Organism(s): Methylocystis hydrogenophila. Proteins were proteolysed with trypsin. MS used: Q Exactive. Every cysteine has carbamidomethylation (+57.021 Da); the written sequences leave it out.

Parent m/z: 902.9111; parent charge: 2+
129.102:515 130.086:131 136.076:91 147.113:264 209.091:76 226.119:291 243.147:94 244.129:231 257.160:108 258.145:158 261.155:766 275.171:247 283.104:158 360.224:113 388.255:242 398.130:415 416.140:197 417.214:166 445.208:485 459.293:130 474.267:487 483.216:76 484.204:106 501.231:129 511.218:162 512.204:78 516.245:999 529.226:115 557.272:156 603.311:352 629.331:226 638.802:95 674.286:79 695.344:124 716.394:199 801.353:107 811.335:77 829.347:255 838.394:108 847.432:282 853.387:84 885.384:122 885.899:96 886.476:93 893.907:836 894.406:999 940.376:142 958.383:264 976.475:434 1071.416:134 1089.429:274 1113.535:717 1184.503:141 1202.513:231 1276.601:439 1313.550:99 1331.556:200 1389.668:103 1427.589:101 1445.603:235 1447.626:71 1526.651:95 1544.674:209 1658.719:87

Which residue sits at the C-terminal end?
Lysine, written K.

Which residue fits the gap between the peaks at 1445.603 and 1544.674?
The residue matching the gap of 99.071 is valine (V), residue mass 99.068.

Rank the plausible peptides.
EGNDLYHEMIEGGVNK, 99%

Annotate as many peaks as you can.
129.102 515 y1-18
130.086 131 y1-17
136.076 91 imm. Y
147.113 264 y1
209.091 76 unassigned
226.119 291 unassigned
243.147 94 unassigned
244.129 231 y2-17
257.160 108 unassigned
258.145 158 unassigned
261.155 766 y2
275.171 247 unassigned
283.104 158 b3-18
360.224 113 y3
388.255 242 unassigned
398.130 415 b4-18
416.140 197 b4
417.214 166 unassigned
445.208 485 unassigned
459.293 130 unassigned
474.267 487 y5
483.216 76 unassigned
484.204 106 unassigned
501.231 129 a5
511.218 162 b5-18
512.204 78 b5-17
516.245 999 unassigned
529.226 115 b5
557.272 156 y10^2
603.311 352 y6
629.331 226 unassigned
638.802 95 y11^2
674.286 79 unassigned
695.344 124 y12^2
716.394 199 y7
801.353 107 a7
811.335 77 b7-18
829.347 255 b7
838.394 108 y15^2
847.432 282 y8
853.387 84 unassigned
885.384 122 unassigned
885.899 96 unassigned
886.476 93 unassigned
893.907 836 precursor-18^2
894.406 999 precursor-17^2
940.376 142 b8-18
958.383 264 b8
976.475 434 y9
1071.416 134 b9-18
1089.429 274 b9
1113.535 717 y10
1184.503 141 b10-18
1202.513 231 b10
1276.601 439 y11
1313.550 99 b11-18
1331.556 200 b11
1389.668 103 unassigned
1427.589 101 b13-18
1445.603 235 b13
1447.626 71 unassigned
1526.651 95 b14-18
1544.674 209 b14
1658.719 87 b15

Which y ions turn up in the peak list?
y1, y2, y3, y5, y6, y7, y8, y9, y10, y11, y12 and y15.

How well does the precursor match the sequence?
Compared with the calculated m/z (902.9122), the error amounts to -1.2 ppm.

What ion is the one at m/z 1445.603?
That peak, m/z 1445.603, is b13: the first 13 residues (EGNDLYHEMIEGG), charge 1+.

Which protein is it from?
ATP synthase subunit beta (atpD, A0A3G8M5E6, Methylocystis rosea), residues 189 to 204.